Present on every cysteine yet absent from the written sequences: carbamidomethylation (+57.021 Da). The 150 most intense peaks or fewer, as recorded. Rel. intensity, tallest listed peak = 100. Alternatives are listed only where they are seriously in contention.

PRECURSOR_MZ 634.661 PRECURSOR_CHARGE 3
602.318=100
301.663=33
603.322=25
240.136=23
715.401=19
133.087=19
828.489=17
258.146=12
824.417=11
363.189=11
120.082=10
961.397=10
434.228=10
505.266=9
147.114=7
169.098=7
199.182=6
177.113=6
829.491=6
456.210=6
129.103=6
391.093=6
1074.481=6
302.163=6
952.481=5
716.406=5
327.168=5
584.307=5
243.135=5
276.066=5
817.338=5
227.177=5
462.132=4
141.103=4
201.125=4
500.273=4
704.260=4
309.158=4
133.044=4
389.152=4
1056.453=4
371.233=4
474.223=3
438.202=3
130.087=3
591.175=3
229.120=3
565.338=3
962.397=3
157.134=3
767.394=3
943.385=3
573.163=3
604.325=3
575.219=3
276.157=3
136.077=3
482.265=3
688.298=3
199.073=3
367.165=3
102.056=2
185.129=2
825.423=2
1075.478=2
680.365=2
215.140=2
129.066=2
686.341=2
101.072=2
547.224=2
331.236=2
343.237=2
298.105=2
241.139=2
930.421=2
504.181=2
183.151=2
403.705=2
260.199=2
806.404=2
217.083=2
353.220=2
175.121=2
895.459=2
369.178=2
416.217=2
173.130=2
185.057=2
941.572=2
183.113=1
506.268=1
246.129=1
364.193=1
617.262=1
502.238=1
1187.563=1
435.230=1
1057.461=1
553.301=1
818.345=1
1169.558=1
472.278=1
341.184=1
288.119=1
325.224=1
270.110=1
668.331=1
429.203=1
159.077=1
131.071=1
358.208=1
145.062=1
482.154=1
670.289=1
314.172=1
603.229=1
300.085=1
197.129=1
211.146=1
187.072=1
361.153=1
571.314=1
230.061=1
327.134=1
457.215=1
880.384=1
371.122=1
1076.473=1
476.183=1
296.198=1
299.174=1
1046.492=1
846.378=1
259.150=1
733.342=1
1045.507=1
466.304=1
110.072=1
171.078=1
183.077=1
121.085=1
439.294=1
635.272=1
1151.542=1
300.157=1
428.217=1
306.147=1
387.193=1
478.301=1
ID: GSILEADCDILIPAASEK [near certain]
Chemical formula: C81H136N20O30S | Matched intensity: 73% | Protein's organism: Homo sapiens
Marked peaks: 102.056 is imm(E); 129.103 is y1-H2O; 130.087 is y1-NH3; 133.044 is imm(C(cam)); 141.103 is internal-PA-CO; 145.062 is b2; 147.114 is y1; 159.077 is internal-AS; 169.098 is internal-PA; 173.130 is internal-SI-CO; 183.113 is internal-SI-H2O; 183.151 is internal-IP-CO; 187.072 is internal-AD; 199.073 is internal-SE-H2O; 199.182 is internal-IL-CO; 201.125 is internal-SI; 211.146 is internal-IP; 215.140 is internal-LE-CO; 217.083 is internal-SE; 227.177 is internal-IL; 229.120 is internal-DI; 240.136 is b3-H2O; 241.139 is b3-H2O isotope; 243.135 is internal-LE; 258.146 is b3; 259.150 is b3 isotope; 270.110 is internal-ASE-H2O; 276.066 is internal-DC; 276.157 is y2; 288.119 is internal-ASE; 301.663 is y6++; 302.163 is y6++ isotope; 314.172 is internal-LEA; 327.168 is internal-PAAS; 343.237 is a4; 353.220 is b4-H2O; 358.208 is y7++; 363.189 is y3; 364.193 is y3 isotope; 371.233 is b4; 389.152 is internal-CDI; 391.093 is internal-DCD; 416.217 is y4-H2O; 429.203 is internal-LEAD; 434.228 is y4; 435.230 is y4 isotope; 456.210 is internal-PAASE; 457.215 is internal-PAASE isotope; 462.132 is internal-ADCD; 472.278 is a5; 482.265 is b5-H2O; 500.273 is b5; 502.238 is internal-CDIL; 504.181 is internal-DCDI; 505.266 is y5; 506.268 is y5 isotope; 553.301 is b6-H2O; 571.314 is b6; 584.307 is y6-H2O; 602.318 is y6; 603.322 is y6 isotope; 604.325 is y6 2nd isotope; 668.331 is b7-H2O; 686.341 is b7; 715.401 is y7; 716.406 is y7 isotope; 828.489 is y8; 829.491 is y8 isotope; 846.378 is b8; 941.572 is y9; 943.385 is b9-H2O; 961.397 is b9; 962.397 is b9 isotope; 1046.492 is a10; 1074.481 is b10; 1075.478 is b10 isotope; 1076.473 is b10 2nd isotope; 1169.558 is b11-H2O; 1187.563 is b11

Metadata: Source organism: Homo sapiens. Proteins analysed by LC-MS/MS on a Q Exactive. The sample: method: Q Exactive, LC-MS/MS. The spectra were recorded with HCD fragmentation.